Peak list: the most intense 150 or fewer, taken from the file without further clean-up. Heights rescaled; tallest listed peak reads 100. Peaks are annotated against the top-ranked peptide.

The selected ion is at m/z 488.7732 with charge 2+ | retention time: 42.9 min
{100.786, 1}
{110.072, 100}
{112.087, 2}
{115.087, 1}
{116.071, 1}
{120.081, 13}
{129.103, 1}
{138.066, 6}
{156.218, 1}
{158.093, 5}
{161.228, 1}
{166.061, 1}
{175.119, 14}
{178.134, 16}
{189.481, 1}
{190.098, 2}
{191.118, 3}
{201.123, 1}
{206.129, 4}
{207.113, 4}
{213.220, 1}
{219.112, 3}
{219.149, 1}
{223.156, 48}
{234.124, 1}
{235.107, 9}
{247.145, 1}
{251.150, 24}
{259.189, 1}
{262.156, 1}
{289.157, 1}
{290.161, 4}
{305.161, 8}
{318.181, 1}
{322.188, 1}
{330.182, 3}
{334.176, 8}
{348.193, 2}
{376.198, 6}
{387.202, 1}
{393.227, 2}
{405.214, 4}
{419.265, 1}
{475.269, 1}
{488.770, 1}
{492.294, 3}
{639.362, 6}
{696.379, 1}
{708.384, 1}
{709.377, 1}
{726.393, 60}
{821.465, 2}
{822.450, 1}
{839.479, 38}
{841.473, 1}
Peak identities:
H immonium 110.072
R-NH3 immonium 112.087
F immonium 120.081
y1-NH3 158.093
y1 175.119
internal AF-CO 191.118
internal LS 201.123
internal SF-CO 207.113
internal AF 219.112
internal FV-CO 219.149
a2 223.156
b4-H2O^2+ 234.124
internal SF 235.107
internal FV 247.145
b2 251.150
y2-NH3 305.161
internal FVA 318.181
y2 322.188
internal LSF-H2O 330.182
internal SFV 334.176
internal LSF 348.193
y3-NH3 376.198
y3 393.227
internal SFVA 405.214
y4-NH3 475.269
prec^2+ 488.770
y4 492.294
y5 639.362
y6-H2O 708.384
y6 726.393
y7-H2O 821.465
y7-NH3 822.450
y7 839.479
Candidate: HLSFVAFR
Estimated confidence: confident, 99%
Next best: none
Elemental formula: C47H69N13O10; Monoisotopic mass: 975.5290 Da; Error: +2.9 ppm; Share of listed intensity explained: 89%; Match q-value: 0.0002; Protein match: Flagellar filament outer layer protein FlaA (TPE_2527, S6A958); Location: 149-156; Precursor neutral mass: 975.532 Da

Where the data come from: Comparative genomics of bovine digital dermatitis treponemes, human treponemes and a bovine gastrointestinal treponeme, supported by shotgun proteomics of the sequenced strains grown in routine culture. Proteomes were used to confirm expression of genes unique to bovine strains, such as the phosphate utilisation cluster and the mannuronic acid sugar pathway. Experimental condition: organism: Treponema pedis; material: cell pellet. Enzyme: trypsin. The peptides were measured on Q Exactive.